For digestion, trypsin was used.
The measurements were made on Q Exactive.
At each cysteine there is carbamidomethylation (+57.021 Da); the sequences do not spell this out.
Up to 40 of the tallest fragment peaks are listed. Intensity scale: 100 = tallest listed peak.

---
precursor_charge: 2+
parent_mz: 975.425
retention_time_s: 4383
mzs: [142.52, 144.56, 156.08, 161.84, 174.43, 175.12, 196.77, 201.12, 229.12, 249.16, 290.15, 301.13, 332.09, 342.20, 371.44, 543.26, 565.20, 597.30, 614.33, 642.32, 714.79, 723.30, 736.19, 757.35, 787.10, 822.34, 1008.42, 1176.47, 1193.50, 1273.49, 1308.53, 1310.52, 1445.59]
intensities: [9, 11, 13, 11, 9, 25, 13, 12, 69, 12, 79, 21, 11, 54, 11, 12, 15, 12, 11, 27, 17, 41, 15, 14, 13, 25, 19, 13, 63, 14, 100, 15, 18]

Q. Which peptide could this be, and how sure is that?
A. VELYHN[Deamidated]GQWGTVCDDR [0.99]

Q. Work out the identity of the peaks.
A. {"1308.53": "y11", "290.15": "y2", "229.12": "b2", "1193.50": "y10", "342.20": "b3", "723.30": "y12++", "642.32": "b5", "175.12": "y1", "822.34": "y7", "301.13": "int. YH", "1008.42": "y8", "1445.59": "y12", "714.79": "y12-NH3++", "565.20": "y4", "757.35": "b6", "1176.47": "y10-NH3", "543.26": "int. ELYH", "201.12": "a2", "614.33": "a5"}